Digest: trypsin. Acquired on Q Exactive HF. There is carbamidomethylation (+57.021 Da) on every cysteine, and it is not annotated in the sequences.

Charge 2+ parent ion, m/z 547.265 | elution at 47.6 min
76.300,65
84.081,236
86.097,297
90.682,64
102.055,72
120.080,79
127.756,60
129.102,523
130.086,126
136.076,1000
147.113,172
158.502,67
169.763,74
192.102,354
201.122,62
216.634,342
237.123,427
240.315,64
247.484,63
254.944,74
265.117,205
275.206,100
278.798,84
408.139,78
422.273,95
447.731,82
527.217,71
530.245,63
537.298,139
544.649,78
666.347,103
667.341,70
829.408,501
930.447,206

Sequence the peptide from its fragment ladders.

From precursor m/z 547.265 and charge 2+, the neutral mass comes to 1092.515 Da.

In the y series, reading runs from the C-terminus and begins at water plus a proton (19.018):
y1 147.113: +128.095 = K
y2 275.206: +128.093 = K
y3 422.273: +147.067 = F
y4 537.298: +115.025 = D
y5 666.347: +129.049 = E
y6 829.408: +163.061 = Y
y7 930.447: +101.039 = T
Going from the last y ion to the whole peptide (MH+): 163.08 = Y

The peptide assignment is YTYEDFKK, for which the calculated mass is 1092.513 Da.

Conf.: 99%
Peak identities: {"immonium K-NH3": 84.08, "immonium E": 102.06, "immonium F": 120.08, "y1-H2O+": 129.10, "y1-NH3+": 130.09, "immonium Y": 136.08, "y1+": 147.11, "a2+": 237.12, "b2+": 265.12, "y2+": 275.21, "int(YED)": 408.14, "y3+": 422.27, "y4+": 537.30, "y5+": 666.35, "y6+": 829.41, "y7+": 930.45}